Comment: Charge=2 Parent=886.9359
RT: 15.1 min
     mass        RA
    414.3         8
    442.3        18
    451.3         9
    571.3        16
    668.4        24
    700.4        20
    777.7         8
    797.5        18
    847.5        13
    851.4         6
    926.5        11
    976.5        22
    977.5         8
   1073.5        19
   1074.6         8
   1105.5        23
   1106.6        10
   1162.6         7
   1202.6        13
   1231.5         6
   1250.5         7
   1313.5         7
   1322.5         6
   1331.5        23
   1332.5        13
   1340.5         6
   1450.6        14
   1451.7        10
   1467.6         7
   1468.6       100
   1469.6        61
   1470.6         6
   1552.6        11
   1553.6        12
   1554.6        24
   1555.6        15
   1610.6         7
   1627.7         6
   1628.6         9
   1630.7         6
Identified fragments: 451.3 is y1 | 668.4 is y3 | 797.5 is y4 | 926.5 is y5 | 1073.5 is y6 | 1202.6 is y7 | 1331.5 is y8 | 442.3 is b1 | 571.3 is b2 | 700.4 is b3 | 847.5 is b4 | 976.5 is b5 | 1105.5 is b6 | 1162.6 is b7 | 1322.5 is b8 | 1313.5 is y8-H2O | 414.3 is a1 | 977.5 is b5 isotope | 1074.6 is y6 isotope | 1106.6 is b6 isotope | 1332.5 is y8 isotope
Potential peptides:
1) [+304.2054]-HEEFEEGC[+57.0215]K[+304.2054], probability 99%
Modifications: an iTRAQ 8-plex tag on the N-terminus, carbamidomethylation on C8 and an iTRAQ 8-plex tag on K9; Precursor error: -5.0 ppm; Explained intensity: 48%; Measured neutral mass: 1771.857 Da

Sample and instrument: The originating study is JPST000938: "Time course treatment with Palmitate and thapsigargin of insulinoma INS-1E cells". The biological source of the sample is Rattus rattus. The sample: material: INS-1E insulinoma cells; strain: INS-1E. Digestion: trypsin. Instrument: LTQ Orbitrap Velos (fragmentation by CID). The fragment scans are low resolution (about ±0.5 m/z).